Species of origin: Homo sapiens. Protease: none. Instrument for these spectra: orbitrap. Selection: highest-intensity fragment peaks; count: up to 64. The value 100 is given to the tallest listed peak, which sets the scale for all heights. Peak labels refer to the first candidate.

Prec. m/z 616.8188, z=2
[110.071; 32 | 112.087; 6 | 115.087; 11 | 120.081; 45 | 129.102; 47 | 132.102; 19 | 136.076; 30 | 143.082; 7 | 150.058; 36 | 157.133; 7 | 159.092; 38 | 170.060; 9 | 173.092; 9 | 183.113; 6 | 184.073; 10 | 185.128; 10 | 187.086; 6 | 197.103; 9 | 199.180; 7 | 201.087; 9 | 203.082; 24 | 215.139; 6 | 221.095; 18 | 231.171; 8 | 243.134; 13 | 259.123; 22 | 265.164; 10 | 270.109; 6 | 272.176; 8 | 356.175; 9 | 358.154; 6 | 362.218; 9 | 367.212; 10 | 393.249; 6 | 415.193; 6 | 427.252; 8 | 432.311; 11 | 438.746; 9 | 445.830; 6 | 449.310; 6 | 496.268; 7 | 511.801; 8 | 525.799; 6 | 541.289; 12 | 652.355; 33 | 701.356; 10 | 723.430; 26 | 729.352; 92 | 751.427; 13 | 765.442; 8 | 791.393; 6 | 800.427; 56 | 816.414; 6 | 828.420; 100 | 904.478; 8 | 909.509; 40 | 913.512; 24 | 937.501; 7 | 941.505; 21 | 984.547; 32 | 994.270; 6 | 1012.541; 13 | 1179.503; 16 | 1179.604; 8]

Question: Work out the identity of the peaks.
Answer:
- immonium R-NH3, 112.087
- y1, 150.058
- y2, 221.095
- b6-H2O^2, 356.175
- b3, 415.193
- a6, 701.356
- b6, 729.352
- y8-H2O, 800.427
- b7, 828.420
- a8, 913.512
- b8, 941.505
- a9, 984.547
- b9, 1012.541

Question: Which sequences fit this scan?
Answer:
1. REELSNVLAAM	very strong, 99%